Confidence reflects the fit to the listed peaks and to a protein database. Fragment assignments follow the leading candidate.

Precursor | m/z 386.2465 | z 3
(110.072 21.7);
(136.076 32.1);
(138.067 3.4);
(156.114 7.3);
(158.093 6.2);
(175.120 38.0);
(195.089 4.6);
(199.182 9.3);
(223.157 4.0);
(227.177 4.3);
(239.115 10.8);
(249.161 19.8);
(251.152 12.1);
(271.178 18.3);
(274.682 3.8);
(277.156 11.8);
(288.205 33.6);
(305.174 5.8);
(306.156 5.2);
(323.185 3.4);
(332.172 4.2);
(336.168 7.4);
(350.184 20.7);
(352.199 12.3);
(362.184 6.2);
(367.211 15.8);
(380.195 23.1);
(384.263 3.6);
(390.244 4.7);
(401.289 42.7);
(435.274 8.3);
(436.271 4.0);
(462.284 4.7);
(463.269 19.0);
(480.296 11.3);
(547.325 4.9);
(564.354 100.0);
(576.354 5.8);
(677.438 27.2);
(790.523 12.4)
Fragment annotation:
m/z 175.120: y1+ +R
m/z 288.205: y2+ +L
m/z 401.289: y3+ +I
m/z 564.354: y4+ +Y
m/z 677.438: y5+ +L
m/z 790.523: y6+ +L
m/z 367.211: b3+ +KTH
m/z 480.296: b4+ +L
m/z 158.093: y1-NH3+
m/z 271.178: y2-NH3+
m/z 384.263: y3-NH3+
m/z 547.325: y4-NH3+
m/z 350.184: b3-NH3+
m/z 462.284: b4-H2O+
m/z 463.269: b4-NH3+
m/z 576.354: b5-NH3+
m/z 199.182: int LL-CO
m/z 223.157: int HL-CO
m/z 227.177: int LL
m/z 239.115: int TH
m/z 249.161: int LY-CO
m/z 251.152: int HL
m/z 277.156: int LY
m/z 352.199: int THL
m/z 390.244: int LLY
m/z 110.072: immonium H
m/z 136.076: immonium Y
Call: KTHLLYILR [secure]
Theoretical neutral mass: 1155.7128 Da | Mass error: +4.2 ppm | Bond coverage: 6 of 8 | Source protein: Dickkopf-like protein 1 (DKKL1, Q9UK85) | Residues: 229-237 | Protein's organism: Homo sapiens

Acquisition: Derived from Homo sapiens. Protein digestion was performed with trypsin. Ion dissociation was performed by HCD.